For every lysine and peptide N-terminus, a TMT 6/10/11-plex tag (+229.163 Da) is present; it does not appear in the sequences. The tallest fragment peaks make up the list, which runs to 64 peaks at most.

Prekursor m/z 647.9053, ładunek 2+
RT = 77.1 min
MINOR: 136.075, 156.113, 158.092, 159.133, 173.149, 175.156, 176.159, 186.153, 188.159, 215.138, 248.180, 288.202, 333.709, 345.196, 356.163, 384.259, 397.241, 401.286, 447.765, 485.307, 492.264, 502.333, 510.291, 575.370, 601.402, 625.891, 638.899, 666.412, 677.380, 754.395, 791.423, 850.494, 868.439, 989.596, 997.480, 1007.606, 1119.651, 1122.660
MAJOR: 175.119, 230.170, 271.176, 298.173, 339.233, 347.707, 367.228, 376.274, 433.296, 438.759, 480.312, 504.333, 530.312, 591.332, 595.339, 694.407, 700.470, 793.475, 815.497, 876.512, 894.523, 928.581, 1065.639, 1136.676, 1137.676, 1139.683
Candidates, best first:
* HLDVVTLLR (confidence 99%)
Molecular formula: C56[13C]4H104N15[15N]O15; Calculated monoisotopic mass: 1293.7972 Da; Bonds covered: 8 of 8; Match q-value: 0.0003; Taxon: Drosophila melanogaster; Observed mass: 1293.796 Da; Residues the ladder does not order: none
Matched peaks: tag ion 230.170, y6 700.470, b3 595.339, y1 175.119, y8 928.581, b1 367.228, b4 694.407, y7 815.497, b6-H2O++ 438.759, b5 793.475, b6-H2O 876.512, b6 894.523, a1 339.233, b4++ 347.707, y2-NH3 271.176, b2 480.312, b6++ 447.765, b7 1007.606, y1-NH3 158.092, b7-H2O 989.596, y5 601.402, y2 288.202, y4 502.333, b5++ 397.241, p-H2O++ 638.899, int. TL 215.138, y3 401.286, y3-NH3 384.259, y4-NH3 485.307, a4 666.412

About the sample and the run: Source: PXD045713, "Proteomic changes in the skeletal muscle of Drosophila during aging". The origin of the sample is Drosophila melanogaster. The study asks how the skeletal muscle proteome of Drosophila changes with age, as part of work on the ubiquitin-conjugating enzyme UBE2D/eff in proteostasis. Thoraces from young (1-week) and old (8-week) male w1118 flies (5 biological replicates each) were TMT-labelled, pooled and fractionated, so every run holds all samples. Sample details: run type: fraction series; strain: w1118; material: thorax (skeletal muscle), male; mixed conditions: age 1 week and 8 weeks; fraction: 4. The peptides result from digestion with trypsin. Instrument: Orbitrap Fusion (fragmentation by HCD).